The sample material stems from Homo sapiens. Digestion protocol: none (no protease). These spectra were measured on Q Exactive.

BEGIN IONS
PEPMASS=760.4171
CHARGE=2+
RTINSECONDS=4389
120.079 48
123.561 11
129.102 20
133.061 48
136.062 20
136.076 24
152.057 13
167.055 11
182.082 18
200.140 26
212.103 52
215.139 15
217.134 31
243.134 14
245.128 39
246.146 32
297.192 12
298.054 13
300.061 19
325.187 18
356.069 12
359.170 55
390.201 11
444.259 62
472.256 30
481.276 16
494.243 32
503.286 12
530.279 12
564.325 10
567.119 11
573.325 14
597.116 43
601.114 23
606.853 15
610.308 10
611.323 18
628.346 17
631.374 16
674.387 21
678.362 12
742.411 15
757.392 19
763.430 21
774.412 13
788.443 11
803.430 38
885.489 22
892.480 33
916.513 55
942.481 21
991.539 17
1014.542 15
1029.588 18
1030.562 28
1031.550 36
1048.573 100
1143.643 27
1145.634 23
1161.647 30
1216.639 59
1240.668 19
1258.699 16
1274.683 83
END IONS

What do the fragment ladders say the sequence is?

Precursor at m/z 760.4171 and 2+, hence neutral mass 1518.820 Da.

y ladder, read from the C-terminal end, beginning with water plus a proton (19.018):
y1 133.061: +114.043 = N
y2 246.146: +113.085 = L/I
y ion 763.430: +517.284 = a gap, left open
y ion 892.480: +129.050 = E
y ion 991.539: +99.059 = V
y ion 1048.573: +57.034 = G
y ion 1161.647: +113.074 = L/I
Beyond the last y ion, up to the whole peptide (MH+): 358.18 = a gap, left open

The b ions, taken from the N-terminus, build up from a proton (1.007):
b2 245.128: +244.121 = possibly F + P, or L/I + M (order not shown)
b3 359.170: +114.042 = N
b4 472.256: +113.086 = L/I
b ion 628.346: +156.090 = possibly R, or G + V (order not shown)
b ion 757.392: +129.046 = E
b ion 885.489: +128.097 = K
b ion 1145.634: +260.145 = possibly F + L/I (order not shown)
b ion 1274.683: +129.049 = E
Step from the final b ion to the whole peptide (MH+ - H2O): 227.13 = possibly A + R, or L/I + N, or Q + V (order not shown)

From these steps alone: [244.121]NLGVEK[260.145]ELN. Any L could be I.

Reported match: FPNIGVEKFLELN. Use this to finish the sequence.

- FP: calculated 244.121, observed 244.121
- FL: calculated 260.152, observed 260.145
Calculated mass 1518.808 Da; observed 1518.820 Da.

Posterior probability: 99%
Assigned peaks: 120.08: F immonium, 133.06: y1, 212.10: int PN, 215.14: int LE-CO, 217.13: a2, 243.13: int LE, 245.13: b2, 246.15: y2, 325.19: int PNI, 359.17: b3, 390.20: int FLE, 444.26: a4, 472.26: b4, 481.28: int PNIGV, 503.29: int FLEL, 564.33: b10-H2O(2+), 573.33: b10(2+), 611.32: b6-NH3, 628.35: b6, 678.36: y12-NH3(2+), 757.39: b7, 763.43: y6, 885.49: b8, 892.48: y7, 991.54: y8, 1014.54: b9-H2O, 1030.56: y9-H2O, 1031.55: y9-NH3, 1048.57: y9, 1143.64: y10-H2O, 1145.63: b10, 1161.65: y10, 1274.68: b11